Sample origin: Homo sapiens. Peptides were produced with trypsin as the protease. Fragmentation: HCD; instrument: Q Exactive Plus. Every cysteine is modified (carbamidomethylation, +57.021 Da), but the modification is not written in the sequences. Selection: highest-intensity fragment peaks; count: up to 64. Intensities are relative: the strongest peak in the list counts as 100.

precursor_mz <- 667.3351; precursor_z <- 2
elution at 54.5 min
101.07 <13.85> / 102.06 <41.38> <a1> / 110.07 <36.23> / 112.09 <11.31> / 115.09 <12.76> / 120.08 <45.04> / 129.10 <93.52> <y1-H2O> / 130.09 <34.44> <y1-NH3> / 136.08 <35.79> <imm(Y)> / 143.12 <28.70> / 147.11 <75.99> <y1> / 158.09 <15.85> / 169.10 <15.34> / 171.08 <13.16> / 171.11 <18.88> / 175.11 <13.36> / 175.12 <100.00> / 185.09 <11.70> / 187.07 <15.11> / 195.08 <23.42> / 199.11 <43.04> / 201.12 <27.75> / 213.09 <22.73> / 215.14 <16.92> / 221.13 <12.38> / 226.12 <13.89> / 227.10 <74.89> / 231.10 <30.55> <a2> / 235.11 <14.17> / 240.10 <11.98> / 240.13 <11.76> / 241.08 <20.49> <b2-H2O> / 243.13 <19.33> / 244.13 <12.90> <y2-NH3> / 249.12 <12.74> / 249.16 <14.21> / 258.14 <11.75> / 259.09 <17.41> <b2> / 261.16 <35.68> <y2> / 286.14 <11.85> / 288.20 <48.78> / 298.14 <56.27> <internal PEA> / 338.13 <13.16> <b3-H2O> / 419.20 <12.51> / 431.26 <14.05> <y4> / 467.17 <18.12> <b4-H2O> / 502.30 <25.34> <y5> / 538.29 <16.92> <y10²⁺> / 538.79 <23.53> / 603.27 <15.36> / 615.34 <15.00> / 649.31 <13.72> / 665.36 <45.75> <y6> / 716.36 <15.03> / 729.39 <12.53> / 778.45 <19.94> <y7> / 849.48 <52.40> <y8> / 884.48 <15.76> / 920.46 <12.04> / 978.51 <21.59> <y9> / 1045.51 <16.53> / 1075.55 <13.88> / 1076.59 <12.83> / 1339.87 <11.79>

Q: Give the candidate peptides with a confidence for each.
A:
1) EEPEALYAAVNK: 99%

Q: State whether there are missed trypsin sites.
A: None were missed.

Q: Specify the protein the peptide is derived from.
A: Intersectin-2 (ITSN2, Q9NZM3), residues 962 to 973.